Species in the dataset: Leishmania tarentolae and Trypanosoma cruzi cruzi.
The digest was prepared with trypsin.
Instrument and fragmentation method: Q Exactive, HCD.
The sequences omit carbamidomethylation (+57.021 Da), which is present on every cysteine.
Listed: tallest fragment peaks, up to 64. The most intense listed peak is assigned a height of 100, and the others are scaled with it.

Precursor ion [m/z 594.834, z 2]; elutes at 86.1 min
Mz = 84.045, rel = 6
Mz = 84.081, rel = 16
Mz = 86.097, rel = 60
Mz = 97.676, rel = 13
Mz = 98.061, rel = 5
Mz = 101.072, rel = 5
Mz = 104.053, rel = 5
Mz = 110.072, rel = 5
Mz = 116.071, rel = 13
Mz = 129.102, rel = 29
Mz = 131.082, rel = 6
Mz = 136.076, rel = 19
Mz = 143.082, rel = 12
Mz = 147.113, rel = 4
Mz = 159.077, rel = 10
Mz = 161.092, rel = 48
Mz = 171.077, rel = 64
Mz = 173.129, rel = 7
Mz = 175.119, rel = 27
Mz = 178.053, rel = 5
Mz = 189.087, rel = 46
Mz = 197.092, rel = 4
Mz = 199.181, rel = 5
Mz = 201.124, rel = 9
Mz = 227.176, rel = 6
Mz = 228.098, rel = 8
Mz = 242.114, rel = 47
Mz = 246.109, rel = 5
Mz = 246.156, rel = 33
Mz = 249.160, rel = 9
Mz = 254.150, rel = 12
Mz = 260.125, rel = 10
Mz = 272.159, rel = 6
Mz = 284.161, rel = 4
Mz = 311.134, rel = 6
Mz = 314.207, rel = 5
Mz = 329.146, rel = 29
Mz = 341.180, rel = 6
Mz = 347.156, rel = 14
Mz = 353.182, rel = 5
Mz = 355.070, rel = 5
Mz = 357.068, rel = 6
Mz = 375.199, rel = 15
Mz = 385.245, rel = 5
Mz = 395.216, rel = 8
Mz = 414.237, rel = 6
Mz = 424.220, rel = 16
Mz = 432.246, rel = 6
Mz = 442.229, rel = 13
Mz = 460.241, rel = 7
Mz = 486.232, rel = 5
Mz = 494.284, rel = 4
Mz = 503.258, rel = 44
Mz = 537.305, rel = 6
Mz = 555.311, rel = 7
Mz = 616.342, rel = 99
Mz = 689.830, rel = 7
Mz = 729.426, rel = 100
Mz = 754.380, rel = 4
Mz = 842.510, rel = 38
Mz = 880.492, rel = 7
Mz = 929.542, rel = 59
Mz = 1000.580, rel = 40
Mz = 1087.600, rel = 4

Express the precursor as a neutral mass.
1187.653 Da, from (m/z − 1.00728) × 2.

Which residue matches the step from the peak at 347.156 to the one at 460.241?
Taking the difference yields 113.085, in agreement with leucine or isoleucine (L/I), residue mass 113.084.

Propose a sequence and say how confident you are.
#1 TSASLLLQEAR: 0.99

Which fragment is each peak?
* 84.05 = E-H2O immonium
* 86.10 = L/I immonium
* 101.07 = Q immonium
* 131.08 = int SA-CO
* 159.08 = int SA
* 161.09 = a2
* 171.08 = b2-H2O
* 173.13 = int SL-CO
* 175.12 = y1
* 189.09 = b2
* 199.18 = int LL-CO
* 201.12 = int SL
* 227.18 = int LL
* 228.10 = int SAS-H2O
* 242.11 = b3-H2O
* 246.11 = int SAS
* 246.16 = y2
* 254.15 = int ASL-H2O
* 260.13 = b3
* 272.16 = int ASL
* 314.21 = int SLL
* 329.15 = b4-H2O
* 347.16 = b4
* 375.20 = y3
* 385.25 = int ASLL
* 432.25 = a5
* 442.23 = b5-H2O
* 460.24 = b5
* 486.23 = y4-NH3
* 503.26 = y4
* 555.31 = b6-H2O
* 616.34 = y5
* 729.43 = y6
* 842.51 = y7
* 929.54 = y8
* 1000.58 = y9

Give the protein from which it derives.
SAM-dependent MTase RsmB/NOP-type domain-containing protein (LtaPh_1712800, A0A640KE08, Leishmania tarentolae), residues 68 to 78.

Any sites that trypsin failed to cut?
No.

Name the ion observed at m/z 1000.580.
m/z 1000.580: y9, the last 9 residues (ASLLLQEAR), charge 1+.